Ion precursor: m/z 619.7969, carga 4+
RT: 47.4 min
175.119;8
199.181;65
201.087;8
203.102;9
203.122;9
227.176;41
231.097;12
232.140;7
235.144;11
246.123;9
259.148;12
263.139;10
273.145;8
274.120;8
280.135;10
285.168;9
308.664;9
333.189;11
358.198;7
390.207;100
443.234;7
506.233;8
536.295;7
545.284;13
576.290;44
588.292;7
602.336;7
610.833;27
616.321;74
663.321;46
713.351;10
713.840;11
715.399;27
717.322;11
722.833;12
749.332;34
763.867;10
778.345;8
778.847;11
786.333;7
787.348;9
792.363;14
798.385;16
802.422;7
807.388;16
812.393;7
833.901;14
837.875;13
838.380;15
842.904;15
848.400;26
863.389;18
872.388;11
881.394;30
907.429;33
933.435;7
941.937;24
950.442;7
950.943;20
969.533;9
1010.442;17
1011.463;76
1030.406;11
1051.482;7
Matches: {"RQPYAVSTEAGHQTSAESWGTGR": 0.99}
Elemental formula: C104H158N34O37; Mass error: +2.3 ppm; Intensity explained: 60%; Bonds covered: 17 of 22; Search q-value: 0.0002; Precursor neutral mass: 2475.158 Da; Order not shown by the fragments: R1-Q2, P3-Y4, A10-Q13
Labelled peaks:
175.119;8 y_1
199.181;65 ?
201.087;8 internal EA
203.102;9 internal TE-CO
203.122;9 ?
227.176;41 ?
231.097;12 internal TE
232.140;7 y_2
235.144;11 ?
246.123;9 internal SW-CO
259.148;12 ?
263.139;10 ?
273.145;8 b_4^2
274.120;8 internal SW
280.135;10 y_5-NH3^2
285.168;9 b_2
308.664;9 b_5^2
333.189;11 y_3
358.198;7 b_6^2
390.207;100 y_4
443.234;7 b_8-H2O^2
506.233;8 ?
536.295;7 ?
545.284;13 b_4
576.290;44 y_5
588.292;7 ?
602.336;7 ?
610.833;27 ?
616.321;74 b_5
663.321;46 y_6
713.351;10 b_13^2
713.840;11 ?
715.399;27 ?
717.322;11 ?
722.833;12 y_14^2
749.332;34 ?
763.867;10 b_14^2
778.345;8 y_15-H2O^2
778.847;11 y_15-NH3^2
786.333;7 ?
787.348;9 y_15^2
792.363;14 y_7
798.385;16 b_15-H2O^2
802.422;7 b_7
807.388;16 b_15^2
812.393;7 ?
833.901;14 b_16-H2O^2
837.875;13 y_16^2
838.380;15 y_16^2 iso1
842.904;15 b_16^2
848.400;26 ?
863.389;18 ?
872.388;11 y_17-H2O^2
881.394;30 y_17^2
907.429;33 b_17^2
933.435;7 ?
941.937;24 b_18-H2O^2
950.442;7 y_9
950.943;20 b_18^2
969.533;9 ?
1010.442;17 ?
1011.463;76 ?
1030.406;11 ?
1051.482;7 y_10

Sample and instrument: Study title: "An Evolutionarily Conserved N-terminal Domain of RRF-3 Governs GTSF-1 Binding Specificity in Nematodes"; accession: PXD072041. Organisms in this study: Caenorhabditis briggsae and Pristionchus pacificus. Protease: trypsin. Tandem mass spectra were obtained on Q Exactive Plus by means of HCD fragmentation.